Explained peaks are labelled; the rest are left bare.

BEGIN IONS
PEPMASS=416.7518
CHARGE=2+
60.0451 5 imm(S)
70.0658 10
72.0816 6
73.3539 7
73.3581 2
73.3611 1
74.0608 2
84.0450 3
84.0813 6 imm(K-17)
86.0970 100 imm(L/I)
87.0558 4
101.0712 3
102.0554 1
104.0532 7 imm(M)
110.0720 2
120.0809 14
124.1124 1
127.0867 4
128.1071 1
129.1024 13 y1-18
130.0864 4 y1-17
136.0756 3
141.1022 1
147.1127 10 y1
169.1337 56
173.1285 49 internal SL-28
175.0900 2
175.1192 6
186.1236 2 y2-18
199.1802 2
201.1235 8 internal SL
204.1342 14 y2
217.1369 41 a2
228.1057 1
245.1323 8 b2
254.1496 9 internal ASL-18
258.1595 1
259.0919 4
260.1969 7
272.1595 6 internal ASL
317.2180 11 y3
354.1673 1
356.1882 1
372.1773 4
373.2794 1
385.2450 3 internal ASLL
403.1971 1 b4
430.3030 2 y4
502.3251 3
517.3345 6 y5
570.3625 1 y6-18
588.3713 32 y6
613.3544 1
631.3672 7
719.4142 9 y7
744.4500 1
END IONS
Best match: LMASLLGK
Match confidence: 99%
Close rivals: nothing close
Modified residues: none
Calculated mass: 831.4888 Da
Cleavages seen: 7 of 7
Taxon: Nematostella vectensis
Neutral mass: 831.489 Da
Stretches of unproven order: none

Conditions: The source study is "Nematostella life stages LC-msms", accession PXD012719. Organism(s): Nematostella vectensis. Peptides were produced with trypsin as the protease. Mass spectrometer: Q Exactive. Fragments with a clear isotope pattern were recalculated as singly charged ions.